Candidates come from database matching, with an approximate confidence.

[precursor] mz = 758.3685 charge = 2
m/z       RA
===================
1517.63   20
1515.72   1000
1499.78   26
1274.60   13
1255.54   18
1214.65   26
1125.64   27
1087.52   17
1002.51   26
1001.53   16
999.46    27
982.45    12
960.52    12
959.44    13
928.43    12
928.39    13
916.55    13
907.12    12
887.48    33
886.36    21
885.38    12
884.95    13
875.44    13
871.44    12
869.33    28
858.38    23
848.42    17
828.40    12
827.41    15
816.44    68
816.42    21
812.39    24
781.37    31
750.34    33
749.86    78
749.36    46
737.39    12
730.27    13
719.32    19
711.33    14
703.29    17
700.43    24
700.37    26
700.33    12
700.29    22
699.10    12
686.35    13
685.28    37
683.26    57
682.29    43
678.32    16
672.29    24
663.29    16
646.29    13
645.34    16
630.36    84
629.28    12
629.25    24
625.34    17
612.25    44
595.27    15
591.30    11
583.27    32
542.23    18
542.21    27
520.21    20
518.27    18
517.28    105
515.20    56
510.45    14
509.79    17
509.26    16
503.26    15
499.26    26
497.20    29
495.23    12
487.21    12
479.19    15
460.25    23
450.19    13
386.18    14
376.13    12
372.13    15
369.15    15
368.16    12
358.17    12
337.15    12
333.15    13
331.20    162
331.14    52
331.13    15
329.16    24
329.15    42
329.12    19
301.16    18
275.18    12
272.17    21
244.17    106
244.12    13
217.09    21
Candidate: K(+27.99)GDGENAWLWSPK (50%); else (+27.99)-KGDGENAWLWSPK (35%)
Labelled peaks, taking the likeliest candidate: {"y2": 244.17, "b3": 329.15, "y3": 331.20, "b4-H2O": 368.16, "b4-NH3": 369.15, "b5-H2O": 497.20, "y4-H2O": 499.26, "b5": 515.20, "y4": 517.28, "b6": 629.25, "y5": 630.36, "a7": 672.29, "b7-H2O": 682.29, "b7-NH3": 683.26, "b7": 700.29, "p-H2O^2": 749.36, "p-NH3^2": 749.86, "y6": 816.44, "a8": 858.38, "b8-NH3": 869.33, "b8": 886.36, "y7": 887.48, "b9": 999.46, "y8": 1001.53, "b11-NH3": 1255.54, "p": 1515.72}

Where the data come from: Sample conditions: extract: PBS wash with protease inhibitors. Proteins were subjected to digestion with trypsin. The mass spectrometer was timsTOF Pro.